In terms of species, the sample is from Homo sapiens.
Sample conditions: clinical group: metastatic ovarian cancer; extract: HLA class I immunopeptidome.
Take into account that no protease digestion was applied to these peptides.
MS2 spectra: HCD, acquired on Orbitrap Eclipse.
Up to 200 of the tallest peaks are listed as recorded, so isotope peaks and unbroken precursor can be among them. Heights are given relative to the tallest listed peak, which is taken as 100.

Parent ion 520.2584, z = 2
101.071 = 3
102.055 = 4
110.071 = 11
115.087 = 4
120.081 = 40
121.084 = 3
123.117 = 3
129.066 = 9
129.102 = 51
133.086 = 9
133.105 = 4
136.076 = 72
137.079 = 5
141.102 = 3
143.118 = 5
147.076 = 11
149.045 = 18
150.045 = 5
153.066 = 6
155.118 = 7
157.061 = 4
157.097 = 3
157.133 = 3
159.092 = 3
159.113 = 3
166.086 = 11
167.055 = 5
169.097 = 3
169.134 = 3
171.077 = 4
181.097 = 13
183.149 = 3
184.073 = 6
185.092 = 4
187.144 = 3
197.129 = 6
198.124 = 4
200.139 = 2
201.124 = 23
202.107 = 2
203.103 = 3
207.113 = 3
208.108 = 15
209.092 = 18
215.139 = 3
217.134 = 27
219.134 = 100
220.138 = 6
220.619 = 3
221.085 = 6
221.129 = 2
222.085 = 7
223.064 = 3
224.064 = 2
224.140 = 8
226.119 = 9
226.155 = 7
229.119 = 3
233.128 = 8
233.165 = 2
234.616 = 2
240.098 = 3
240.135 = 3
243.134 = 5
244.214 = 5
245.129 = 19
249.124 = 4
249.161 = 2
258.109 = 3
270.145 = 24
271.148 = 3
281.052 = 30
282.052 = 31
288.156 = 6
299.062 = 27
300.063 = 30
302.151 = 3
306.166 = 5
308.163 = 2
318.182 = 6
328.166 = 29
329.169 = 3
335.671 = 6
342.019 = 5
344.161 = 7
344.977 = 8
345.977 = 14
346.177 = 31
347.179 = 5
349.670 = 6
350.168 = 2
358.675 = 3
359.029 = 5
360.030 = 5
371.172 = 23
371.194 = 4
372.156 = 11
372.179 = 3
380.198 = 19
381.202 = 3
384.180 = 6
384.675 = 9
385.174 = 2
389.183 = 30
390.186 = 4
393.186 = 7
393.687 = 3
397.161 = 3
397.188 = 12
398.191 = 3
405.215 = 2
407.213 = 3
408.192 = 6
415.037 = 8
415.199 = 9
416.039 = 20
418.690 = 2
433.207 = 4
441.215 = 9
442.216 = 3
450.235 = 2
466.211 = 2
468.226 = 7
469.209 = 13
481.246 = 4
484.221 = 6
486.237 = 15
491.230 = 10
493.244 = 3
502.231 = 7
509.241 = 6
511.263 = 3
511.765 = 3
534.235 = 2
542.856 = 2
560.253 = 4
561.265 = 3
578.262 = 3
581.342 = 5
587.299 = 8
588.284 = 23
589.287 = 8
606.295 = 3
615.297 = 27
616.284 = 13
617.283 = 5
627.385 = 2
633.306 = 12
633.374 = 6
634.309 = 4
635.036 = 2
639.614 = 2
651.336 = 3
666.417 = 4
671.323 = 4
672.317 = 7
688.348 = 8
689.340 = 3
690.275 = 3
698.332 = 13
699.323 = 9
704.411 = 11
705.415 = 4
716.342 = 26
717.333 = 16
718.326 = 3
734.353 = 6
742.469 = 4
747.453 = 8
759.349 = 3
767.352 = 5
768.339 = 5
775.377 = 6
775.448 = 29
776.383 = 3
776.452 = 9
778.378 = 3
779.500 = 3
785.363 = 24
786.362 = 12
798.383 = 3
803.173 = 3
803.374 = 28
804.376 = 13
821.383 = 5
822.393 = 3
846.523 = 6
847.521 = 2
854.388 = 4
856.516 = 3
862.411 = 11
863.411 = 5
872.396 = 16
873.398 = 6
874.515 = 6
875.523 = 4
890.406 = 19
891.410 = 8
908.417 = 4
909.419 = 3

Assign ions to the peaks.
a1 101.071
Imm-F 120.081
Imm-F M+1 121.084
Imm-Y 136.076
Imm-Y M+1 137.079
a2 198.124
y2-18 201.124
b2-18 208.108
b2-17 209.092
y2 219.134
y2 M+1 220.138
b2 226.119
y3-18 288.156
y3 306.166
int. PFT-18 328.166
int. PFT-18 M+1 329.169
int. PFT 346.177
int. PFT M+1 347.179
b3-18 371.172
b3-17 372.156
b3-18 M+1 372.179
b3 389.183
b3 M+1 390.186
y4 407.213
int. YPF 408.192
int. PFTS 433.207
b4-18 468.226
b4-17 469.209
b4 486.237
int. YPFT 509.241
int. PYPFT 606.295
b5-18 615.297
b5-17 616.284
b5-17 M+1 617.283
b5 633.306
b5 M+1 634.309
y6 651.336
b6-18 716.342
b6 734.353
b7-18 803.374
b7-18 M+1 804.376
b7 821.383
b7 M+1 822.393
b8-18 890.406
b8-18 M+1 891.410
b8 908.417
b8 M+1 909.419

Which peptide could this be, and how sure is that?
QPYPFTSSL
Certainty: 99%